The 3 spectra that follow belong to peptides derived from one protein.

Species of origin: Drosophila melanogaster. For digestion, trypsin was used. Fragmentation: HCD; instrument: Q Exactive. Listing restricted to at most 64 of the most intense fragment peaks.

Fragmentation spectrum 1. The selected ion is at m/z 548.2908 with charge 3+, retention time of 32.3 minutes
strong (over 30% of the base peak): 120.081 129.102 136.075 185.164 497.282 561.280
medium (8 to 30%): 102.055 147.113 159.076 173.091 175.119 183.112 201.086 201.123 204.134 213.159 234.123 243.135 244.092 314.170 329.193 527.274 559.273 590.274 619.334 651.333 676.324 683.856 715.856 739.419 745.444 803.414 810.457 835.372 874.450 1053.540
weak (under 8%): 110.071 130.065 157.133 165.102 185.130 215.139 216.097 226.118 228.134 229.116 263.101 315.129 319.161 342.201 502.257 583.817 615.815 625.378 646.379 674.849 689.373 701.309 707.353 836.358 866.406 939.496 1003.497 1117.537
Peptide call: VIEAINEANKPM[+15.9949]AAR
Match probability: 0.99
Annotated peaks: Imm-E at 102.055; y1 at 175.119; a2 at 185.164; b2 at 213.159; internal IEA at 314.170; internal NEA at 315.129; b3 at 342.201; y5-CH4SO at 497.282; y9++ at 502.257; y10-CH4SO++ at 527.274; y10++ at 559.273; y5 at 561.280; y11-CH4SO++ at 583.817; y11++ at 615.815; y12-CH4SO++ at 619.334; y6-CH4SO at 625.378; y12++ at 651.333; y13-CH4SO++ at 683.856; y6 at 689.373; y13++ at 715.856; y7-CH4SO at 739.419; y7 at 803.414; y8-CH4SO at 810.457; y8 at 874.450; y9-CH4SO at 939.496; y9 at 1003.497; y10-CH4SO at 1053.540; y10 at 1117.537

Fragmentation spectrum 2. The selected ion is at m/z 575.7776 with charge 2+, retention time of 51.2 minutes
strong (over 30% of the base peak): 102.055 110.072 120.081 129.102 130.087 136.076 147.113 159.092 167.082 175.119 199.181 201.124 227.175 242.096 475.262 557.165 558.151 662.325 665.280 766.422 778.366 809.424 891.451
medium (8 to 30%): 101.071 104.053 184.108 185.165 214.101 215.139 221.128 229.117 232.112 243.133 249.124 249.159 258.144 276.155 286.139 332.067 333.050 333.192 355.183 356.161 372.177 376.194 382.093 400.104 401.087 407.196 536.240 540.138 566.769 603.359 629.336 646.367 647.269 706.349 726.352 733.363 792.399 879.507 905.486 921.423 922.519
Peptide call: QMILEEMEK
Match probability: 0.99
Annotated peaks: a1 at 101.071; Imm-E at 102.055; Imm-M at 104.053; y1-H2O at 129.102; y1-NH3 at 130.087; y1 at 147.113; a2 at 232.112; b2-H2O at 242.096; y2-H2O at 258.144; y2 at 276.155; b3-H2O at 355.183; b3-NH3 at 356.161; internal LEE at 372.177; y3 at 407.196; y4 at 536.240; prec-H2O++ at 566.769; y5-H2O at 647.269; y5 at 665.280; b6-H2O at 726.352; y6 at 778.366; y7 at 891.451

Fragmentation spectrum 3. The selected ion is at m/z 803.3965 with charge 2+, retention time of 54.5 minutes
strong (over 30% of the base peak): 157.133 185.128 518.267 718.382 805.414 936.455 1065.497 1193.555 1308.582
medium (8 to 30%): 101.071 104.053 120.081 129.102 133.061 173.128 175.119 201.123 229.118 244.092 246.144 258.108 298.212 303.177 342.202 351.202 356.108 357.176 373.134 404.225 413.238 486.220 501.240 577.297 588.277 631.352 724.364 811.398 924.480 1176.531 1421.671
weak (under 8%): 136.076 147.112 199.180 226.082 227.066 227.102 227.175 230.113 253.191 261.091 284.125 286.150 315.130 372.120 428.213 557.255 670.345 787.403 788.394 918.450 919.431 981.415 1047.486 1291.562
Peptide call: ALLDQEMSSINTQR
Match probability: 0.99
Annotated peaks: Imm-Q at 101.071; Imm-M at 104.053; a2 at 157.133; internal SI-CO at 173.128; y1 at 175.119; b2 at 185.128; internal LL-CO at 199.180; internal SI at 201.123; internal LL at 227.175; internal LD at 229.118; internal TQ at 230.113; internal DQ at 244.092; internal QE at 258.108; internal EM at 261.091; y2-NH3 at 286.150; b3 at 298.212; y2 at 303.177; internal LLD at 342.202; internal LDQ at 357.176; internal DQE at 373.134; y3 at 404.225; b4 at 413.238; internal LDQE at 486.220; y4-NH3 at 501.240; y4 at 518.267; y10-H2O++ at 588.277; y5 at 631.352; b6 at 670.345; y6 at 718.382; y7-H2O at 787.403; y7-NH3 at 788.394; y7 at 805.414; y8-H2O at 918.450; y8-NH3 at 919.431; y8 at 936.455; y9-H2O at 1047.486; y9 at 1065.497; y10-NH3 at 1176.531; y10 at 1193.555; y11-NH3 at 1291.562; y11 at 1308.582; y12 at 1421.671

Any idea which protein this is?
GH10002p (Dmel\CG6013, Q9VE08).

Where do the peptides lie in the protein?
ALLDQEMSSINTQR (71-84), QMILEEMEK (94-102), VIEAINEANKPMAAR (106-120).

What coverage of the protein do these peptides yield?
Coverage by residue: 38 of 213 (18%).